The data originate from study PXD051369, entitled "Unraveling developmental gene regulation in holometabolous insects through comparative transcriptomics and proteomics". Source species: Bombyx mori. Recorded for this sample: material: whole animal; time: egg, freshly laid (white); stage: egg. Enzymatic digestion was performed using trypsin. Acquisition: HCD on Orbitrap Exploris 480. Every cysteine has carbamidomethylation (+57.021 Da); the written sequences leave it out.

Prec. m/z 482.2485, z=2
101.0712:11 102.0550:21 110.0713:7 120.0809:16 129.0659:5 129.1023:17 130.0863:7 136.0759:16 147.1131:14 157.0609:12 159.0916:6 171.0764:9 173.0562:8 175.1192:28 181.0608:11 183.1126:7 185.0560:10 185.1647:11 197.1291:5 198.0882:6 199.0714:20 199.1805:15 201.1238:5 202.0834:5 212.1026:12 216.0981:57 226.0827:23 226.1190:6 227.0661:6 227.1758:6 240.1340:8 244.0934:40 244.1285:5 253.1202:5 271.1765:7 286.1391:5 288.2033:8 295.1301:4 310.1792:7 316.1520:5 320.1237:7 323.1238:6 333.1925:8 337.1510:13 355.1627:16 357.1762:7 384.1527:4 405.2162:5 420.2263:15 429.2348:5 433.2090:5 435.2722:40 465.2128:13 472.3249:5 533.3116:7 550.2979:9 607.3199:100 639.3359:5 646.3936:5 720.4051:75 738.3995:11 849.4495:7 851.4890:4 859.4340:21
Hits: {"NELGDFIR": 0.99}
Elemental formula: C42H66N12O14 | Theoretical neutral mass: 962.4821 Da | Mass error: +0.3 ppm | Matched intensity: 54%
Assignments:
175.1192  y1
288.2033  y2
435.2722  y3
550.2979  y4
607.3199  y5
720.4051  y6
849.4495  y7
244.0934  b2
357.1762  b3
271.1765  y2-17
226.0827  b2-18
227.0661  b2-17
216.0981  a2
173.0562  int(GD)
286.1391  int(LGD)
320.1237  int(GDF)
433.2090  int(LGDF)
102.0550  imm E
120.0809  imm F